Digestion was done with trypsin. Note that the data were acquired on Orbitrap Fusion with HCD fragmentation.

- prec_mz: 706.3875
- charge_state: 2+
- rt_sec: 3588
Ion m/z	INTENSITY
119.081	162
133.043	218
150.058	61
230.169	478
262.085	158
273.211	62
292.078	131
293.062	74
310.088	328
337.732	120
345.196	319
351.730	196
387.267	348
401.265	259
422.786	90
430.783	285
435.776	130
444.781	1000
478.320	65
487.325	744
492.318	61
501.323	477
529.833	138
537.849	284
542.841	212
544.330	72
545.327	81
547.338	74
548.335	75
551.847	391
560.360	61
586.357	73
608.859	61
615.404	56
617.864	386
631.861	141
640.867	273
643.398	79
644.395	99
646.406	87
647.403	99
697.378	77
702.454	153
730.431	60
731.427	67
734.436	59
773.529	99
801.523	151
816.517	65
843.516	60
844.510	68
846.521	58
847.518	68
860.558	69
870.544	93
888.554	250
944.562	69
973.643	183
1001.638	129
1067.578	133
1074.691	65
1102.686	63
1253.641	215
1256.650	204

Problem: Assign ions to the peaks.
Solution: [(150.058, "y1+"), (310.088, "y2+"), (1067.578, "y7+"), (345.196, "b1+"), (702.454, "b2+"), (801.523, "b3+"), (888.554, "b4+"), (444.781, "b4++"), (1001.638, "b5+"), (501.323, "b5++"), (1102.686, "b6+"), (551.847, "b6++"), (631.861, "b7++"), (292.078, "y2-H2O+"), (870.544, "b4-H2O+"), (435.776, "b4-H2O++"), (492.318, "b5-H2O++"), (542.841, "b6-H2O++"), (773.529, "a3+"), (860.558, "a4+"), (973.643, "a5+"), (1074.691, "a6+"), (697.378, "p-H2O++"), (133.043, "imm(C(cam))"), (230.169, "whole tag")]

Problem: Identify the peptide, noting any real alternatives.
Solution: [TMT6plex]-DK[TMT6plex]VSLTC[Carbamidomethyl]M 99%

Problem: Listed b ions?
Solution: b1, b2, b3, b4, b5, b6 and b7.

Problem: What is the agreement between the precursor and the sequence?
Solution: The mass error is -0.9 ppm, as the calculated m/z is 706.3881.